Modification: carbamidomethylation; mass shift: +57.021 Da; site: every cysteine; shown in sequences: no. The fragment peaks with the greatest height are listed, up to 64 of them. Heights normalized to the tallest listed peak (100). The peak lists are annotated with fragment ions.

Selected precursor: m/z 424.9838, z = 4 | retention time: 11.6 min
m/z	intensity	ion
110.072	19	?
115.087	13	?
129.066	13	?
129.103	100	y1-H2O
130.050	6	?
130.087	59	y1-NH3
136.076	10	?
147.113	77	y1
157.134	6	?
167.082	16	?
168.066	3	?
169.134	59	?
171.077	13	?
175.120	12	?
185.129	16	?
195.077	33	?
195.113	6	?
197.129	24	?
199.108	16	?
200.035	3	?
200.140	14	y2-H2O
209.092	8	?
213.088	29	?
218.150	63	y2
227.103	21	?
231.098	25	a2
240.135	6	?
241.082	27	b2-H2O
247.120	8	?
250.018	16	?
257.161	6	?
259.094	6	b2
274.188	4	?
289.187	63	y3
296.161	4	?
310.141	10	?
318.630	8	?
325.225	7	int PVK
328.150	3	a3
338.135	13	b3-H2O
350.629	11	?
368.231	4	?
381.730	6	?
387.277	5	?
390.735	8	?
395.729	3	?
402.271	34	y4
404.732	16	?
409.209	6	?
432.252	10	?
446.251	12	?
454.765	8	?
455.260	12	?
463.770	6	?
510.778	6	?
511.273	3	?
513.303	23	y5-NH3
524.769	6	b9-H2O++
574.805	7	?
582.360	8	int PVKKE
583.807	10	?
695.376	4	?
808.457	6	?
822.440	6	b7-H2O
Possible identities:
* EEPVKKEPETQLAAK (fairly high, 90%)
Explained intensity: 50%
Bond coverage: 5 of 14
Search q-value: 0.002
Measured neutral mass: 1695.906 Da
Order taken from the database: P3-Q11

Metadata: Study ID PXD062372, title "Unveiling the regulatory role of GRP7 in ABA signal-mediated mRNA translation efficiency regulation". Taxon: Arabidopsis thaliana. The sample: material: seedlings, 3 days old; strain: Col-0; genotype: pACTIN2::FLAG-eL18y transgenic; extract: anti-FLAG immunoprecipitate; method: in-gel digest, nanoLC-MS/MS Q Exactive. The protease here was trypsin. Ions fragmented via HCD.